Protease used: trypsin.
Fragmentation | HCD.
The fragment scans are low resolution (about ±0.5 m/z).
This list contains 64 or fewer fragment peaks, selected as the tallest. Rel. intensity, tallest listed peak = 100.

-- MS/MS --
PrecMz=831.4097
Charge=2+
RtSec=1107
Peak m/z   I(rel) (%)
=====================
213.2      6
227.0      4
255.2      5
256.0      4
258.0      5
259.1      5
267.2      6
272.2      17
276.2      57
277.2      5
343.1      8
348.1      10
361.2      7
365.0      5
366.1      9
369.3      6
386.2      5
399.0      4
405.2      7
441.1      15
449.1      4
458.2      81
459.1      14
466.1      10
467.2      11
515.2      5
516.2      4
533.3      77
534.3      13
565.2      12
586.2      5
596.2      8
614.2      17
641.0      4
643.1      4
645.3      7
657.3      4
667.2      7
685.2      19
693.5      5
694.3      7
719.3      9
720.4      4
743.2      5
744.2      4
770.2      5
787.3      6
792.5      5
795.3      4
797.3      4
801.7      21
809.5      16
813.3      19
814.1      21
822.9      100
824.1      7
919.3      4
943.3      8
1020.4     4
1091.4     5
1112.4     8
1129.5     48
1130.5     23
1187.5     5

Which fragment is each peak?
y2 +TR (276.2), y3 +E (405.2), y4 +K (533.3), y6 +AD (719.3), y9 +TAE (1020.4), b2 +RD (272.2), b3 +A (343.1), b4 +D (458.2), b7 +IAT (743.2), b9 +AE (943.3), b11 +AD (1129.5), b11^2 (565.2), y2-17 (259.1), y4-18 (515.2), y11-17 (1187.5), b4-17 (441.1), b8-17 (797.3), b11-17 (1112.4), a6 (614.2), b4 iso1 (459.1), y4 iso1 (534.3), y6 iso1 (720.4), b11 iso1 (1130.5)

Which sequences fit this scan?
RDADIATAEADKETR - 99%